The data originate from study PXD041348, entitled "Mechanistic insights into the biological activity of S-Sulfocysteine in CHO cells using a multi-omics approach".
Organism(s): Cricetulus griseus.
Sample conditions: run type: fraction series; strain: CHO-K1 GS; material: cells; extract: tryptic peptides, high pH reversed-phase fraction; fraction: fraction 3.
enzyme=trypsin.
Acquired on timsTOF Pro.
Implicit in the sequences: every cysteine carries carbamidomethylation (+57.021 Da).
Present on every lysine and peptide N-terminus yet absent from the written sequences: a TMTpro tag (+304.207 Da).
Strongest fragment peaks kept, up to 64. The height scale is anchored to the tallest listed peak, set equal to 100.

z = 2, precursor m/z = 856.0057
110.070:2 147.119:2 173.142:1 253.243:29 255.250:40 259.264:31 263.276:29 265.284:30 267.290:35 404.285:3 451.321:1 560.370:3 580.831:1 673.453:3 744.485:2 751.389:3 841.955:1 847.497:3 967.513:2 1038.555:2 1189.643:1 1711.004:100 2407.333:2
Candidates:
1. VGVLAANMEAK: 90%
PTMs: only the fixed ones; Calculated mass: 1709.9995 Da; Mass error: -1.6 ppm; Cleavages seen: 6 of 10; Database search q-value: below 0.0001; Precursor neutral mass: 1709.997 Da
Annotated peaks: 404.285 = b1 | 451.321 = y1 | 560.370 = b3 | 673.453 = b4 | 744.485 = b5 | 847.497 = precursor-NH3(2+) | 967.513 = y6 | 1038.555 = y7 | 1189.643 = b9 | 1711.004 = precursor